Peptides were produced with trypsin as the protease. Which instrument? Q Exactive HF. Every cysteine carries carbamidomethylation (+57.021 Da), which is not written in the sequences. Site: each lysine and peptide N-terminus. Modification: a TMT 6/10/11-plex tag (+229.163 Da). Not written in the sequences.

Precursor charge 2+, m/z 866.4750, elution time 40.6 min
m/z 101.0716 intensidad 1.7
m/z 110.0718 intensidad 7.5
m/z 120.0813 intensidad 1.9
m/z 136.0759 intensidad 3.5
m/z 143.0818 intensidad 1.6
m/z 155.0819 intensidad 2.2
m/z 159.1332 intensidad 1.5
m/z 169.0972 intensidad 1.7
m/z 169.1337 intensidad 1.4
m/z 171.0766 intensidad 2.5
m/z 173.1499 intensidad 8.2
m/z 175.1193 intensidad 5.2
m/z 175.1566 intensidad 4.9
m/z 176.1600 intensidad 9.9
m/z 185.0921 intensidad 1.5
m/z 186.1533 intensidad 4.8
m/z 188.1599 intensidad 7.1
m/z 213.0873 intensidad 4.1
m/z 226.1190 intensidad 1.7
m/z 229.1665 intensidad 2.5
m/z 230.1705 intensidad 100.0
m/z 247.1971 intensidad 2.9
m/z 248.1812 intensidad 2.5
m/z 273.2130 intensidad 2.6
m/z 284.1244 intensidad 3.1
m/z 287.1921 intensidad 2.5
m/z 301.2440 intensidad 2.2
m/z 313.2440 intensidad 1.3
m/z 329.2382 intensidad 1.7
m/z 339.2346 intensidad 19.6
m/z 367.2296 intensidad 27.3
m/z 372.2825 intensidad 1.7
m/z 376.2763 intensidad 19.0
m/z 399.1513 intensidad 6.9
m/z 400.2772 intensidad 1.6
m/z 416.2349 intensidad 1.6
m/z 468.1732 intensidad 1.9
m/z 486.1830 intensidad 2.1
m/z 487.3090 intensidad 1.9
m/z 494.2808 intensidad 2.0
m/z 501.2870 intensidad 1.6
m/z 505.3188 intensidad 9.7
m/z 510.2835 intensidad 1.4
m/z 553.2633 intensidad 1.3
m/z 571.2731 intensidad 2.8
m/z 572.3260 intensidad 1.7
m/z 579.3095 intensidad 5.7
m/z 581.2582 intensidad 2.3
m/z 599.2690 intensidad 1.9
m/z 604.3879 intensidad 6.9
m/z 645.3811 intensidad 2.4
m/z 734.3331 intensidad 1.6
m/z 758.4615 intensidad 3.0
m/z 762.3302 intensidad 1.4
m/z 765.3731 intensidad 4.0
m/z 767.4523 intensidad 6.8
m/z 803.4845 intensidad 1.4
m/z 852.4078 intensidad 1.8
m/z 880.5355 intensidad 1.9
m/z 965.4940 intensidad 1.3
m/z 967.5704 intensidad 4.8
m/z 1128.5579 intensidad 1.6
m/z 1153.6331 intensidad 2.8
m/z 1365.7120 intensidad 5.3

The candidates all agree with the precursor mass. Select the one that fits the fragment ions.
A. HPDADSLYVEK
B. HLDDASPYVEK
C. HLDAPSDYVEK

A: HPDADSLYVEK. Count of matched b and y ions: 14 for A, 8 for B and 8 for C.

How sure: confident, 99%
Identified fragments:
Imm-H: 110.0718
Imm-Y: 136.0759
cleaved tag: 230.1705
internal PDA: 284.1244
a1: 339.2346
b1: 367.2296
y1: 376.2763
internal PDAD: 399.1513
internal PDADS: 486.1830
y2-H2O: 487.3090
y2: 505.3188
b3: 579.3095
internal PDADSL: 599.2690
y3: 604.3879
b5: 765.3731
y4: 767.4523
b6: 852.4078
y5: 880.5355
b7: 965.4940
y6: 967.5704
b8: 1128.5579
y8: 1153.6331
y10: 1365.7120